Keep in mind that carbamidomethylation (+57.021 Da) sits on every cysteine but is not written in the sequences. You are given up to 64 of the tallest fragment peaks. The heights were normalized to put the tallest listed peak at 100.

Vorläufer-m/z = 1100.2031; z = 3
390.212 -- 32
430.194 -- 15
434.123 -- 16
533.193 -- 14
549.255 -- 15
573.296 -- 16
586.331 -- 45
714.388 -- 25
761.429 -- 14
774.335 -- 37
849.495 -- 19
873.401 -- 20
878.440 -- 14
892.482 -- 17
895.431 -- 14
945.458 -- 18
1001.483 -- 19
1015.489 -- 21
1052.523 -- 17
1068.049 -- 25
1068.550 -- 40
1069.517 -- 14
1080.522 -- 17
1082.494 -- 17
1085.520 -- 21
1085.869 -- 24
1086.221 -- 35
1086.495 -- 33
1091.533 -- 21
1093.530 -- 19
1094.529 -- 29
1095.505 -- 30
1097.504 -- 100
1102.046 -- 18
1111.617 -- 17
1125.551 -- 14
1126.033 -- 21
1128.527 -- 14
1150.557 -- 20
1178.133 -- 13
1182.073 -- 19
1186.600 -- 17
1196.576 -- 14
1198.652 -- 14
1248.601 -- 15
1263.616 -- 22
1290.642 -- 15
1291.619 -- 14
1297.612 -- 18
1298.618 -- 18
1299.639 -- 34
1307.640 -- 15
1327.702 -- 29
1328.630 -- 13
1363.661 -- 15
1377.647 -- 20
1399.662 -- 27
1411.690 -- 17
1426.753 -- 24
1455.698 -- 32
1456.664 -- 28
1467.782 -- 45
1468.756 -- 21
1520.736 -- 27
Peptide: none found
Neutral mass: 3297.587 Da

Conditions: Sample from Homo sapiens. Sample details: strain: HEK293T; material: cells; genotype: overexpression of Flag-tagged human RIPK1; treatment: anti-Flag pull-down of Flag-RIPK1; extract: anti-Flag immunoprecipitate, in-gel tryptic digest. Peptides were generated by digestion with trypsin. Run on Orbitrap Fusion, fragmented with HCD.